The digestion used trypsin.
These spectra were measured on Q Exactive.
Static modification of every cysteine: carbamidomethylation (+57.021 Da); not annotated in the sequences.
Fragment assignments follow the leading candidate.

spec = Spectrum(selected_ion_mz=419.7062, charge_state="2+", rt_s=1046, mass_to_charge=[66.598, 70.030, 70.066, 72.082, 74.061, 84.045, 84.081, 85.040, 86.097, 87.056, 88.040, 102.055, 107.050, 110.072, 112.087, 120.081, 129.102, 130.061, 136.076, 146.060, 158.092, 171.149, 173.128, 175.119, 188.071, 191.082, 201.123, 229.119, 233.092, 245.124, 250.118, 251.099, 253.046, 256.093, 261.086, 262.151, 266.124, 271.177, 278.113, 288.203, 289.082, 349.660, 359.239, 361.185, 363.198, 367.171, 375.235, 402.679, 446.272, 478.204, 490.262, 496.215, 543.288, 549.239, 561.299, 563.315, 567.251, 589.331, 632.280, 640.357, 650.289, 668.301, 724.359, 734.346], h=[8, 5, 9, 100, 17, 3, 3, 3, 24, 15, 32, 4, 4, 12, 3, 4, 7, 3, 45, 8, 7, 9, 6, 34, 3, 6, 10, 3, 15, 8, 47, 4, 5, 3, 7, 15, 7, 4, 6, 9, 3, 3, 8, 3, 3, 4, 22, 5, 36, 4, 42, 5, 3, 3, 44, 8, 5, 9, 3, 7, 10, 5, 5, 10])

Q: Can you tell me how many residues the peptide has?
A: Number of residues: 7.

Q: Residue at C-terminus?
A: Arginine, R.

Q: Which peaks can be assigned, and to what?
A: [(175.119, "y1 +R"), (288.203, "y2 +L"), (359.239, "y3 +A"), (446.272, "y4 +S"), (561.299, "y5 +D"), (724.359, "y6 +Y"), (278.113, "b2 +NY"), (158.092, "y1-NH3"), (271.177, "y2-NH3"), (543.288, "y5-H2O"), (261.086, "b2-NH3"), (87.056, "a1"), (250.118, "a2"), (86.097, "imm. L/I"), (88.040, "imm. D"), (112.087, "imm. R-NH3"), (136.076, "imm. Y")]

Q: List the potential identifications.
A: NYDSALR, 99%

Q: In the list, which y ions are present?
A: y1, y2, y3, y4, y5 and y6.

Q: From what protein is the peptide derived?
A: Tetratricopeptide repeat protein (MXAN_5319, Q1D1K3), residues 506 to 512.